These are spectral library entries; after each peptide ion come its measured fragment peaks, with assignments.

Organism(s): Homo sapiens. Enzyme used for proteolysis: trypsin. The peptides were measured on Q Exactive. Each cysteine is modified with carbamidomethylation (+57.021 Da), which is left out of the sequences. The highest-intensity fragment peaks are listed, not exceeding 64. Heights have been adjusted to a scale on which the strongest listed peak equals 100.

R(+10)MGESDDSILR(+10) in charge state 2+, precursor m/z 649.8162
90.094	10	?
92.016	16	?
98.911	3	?
100.550	3	?
102.055	4	imm E
110.071	14	?
113.227	3	?
115.021	7	?
120.081	28	?
120.095	10	?
121.010	4	?
122.084	4	?
122.098	4	?
123.989	4	?
129.102	65	?
130.086	4	?
133.061	4	?
134.027	5	?
136.076	8	?
137.104	4	?
137.116	10	?
147.113	6	?
160.042	13	?
167.117	6	y1-18
176.020	11	?
178.053	100	?
178.511	3	?
185.127	33	y1
192.016	4	?
195.088	5	?
201.123	11	?
210.026	34	?
244.065	5	?
252.138	5	?
260.042	8	?
266.124	11	?
267.110	4	?
279.676	21	?
280.186	9	?
294.183	5	?
314.256	4	?
330.699	4	?
414.579	14	?
414.912	8	?
415.248	4	?
417.211	5	?
417.547	5	?
484.224	5	b4
498.328	25	y4
537.234	5	?
551.784	6	?
613.351	12	y5
640.805	18	prec-18^2
668.258	5	b6-18
686.271	10	b6
746.348	4	?
801.306	14	b7
870.316	5	b8-18
888.329	9	b8
956.427	4	?
974.448	8	?
1001.428	8	b9
1114.500	5	b10
1132.507	6	y10
Match confidence: very strong, 99%

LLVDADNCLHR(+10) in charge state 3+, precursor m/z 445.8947
101.071	8	?
102.055	8	?
110.071	11	imm H
115.021	14	?
120.081	63	?
120.095	5	?
126.037	4	?
127.087	4	?
133.985	4	?
134.993	19	?
135.981	6	?
136.076	12	?
137.116	15	?
141.066	4	?
141.102	4	?
142.033	10	?
143.118	6	?
146.064	13	?
149.045	13	?
155.127	4	?
159.077	14	?
160.043	23	?
167.056	39	?
168.056	5	?
169.097	10	?
176.020	20	?
177.004	29	?
177.101	4	?
178.053	26	?
185.127	39	y1
185.165	13	?
187.072	6	?
187.107	10	?
192.015	4	?
192.999	4	?
194.031	5	?
199.181	52	a2
210.026	12	?
212.041	11	?
215.103	16	?
216.100	4	?
225.043	11	?
227.175	14	b2
262.118	4	?
272.171	5	?
294.030	4	?
321.236	5	?
322.186	15	y2
324.987	4	?
341.016	8	?
342.998	7	?
359.028	100	?
412.688	5	y6^2
419.084	4	?
435.269	7	y3
448.207	5	y7^2
497.209	4	y8-17^2
505.719	4	y8^2
595.304	9	y4
709.346	14	y5
824.363	9	y6
895.397	7	y7
1010.438	8	y8
1011.423	4	?
Match confidence: very strong, 99%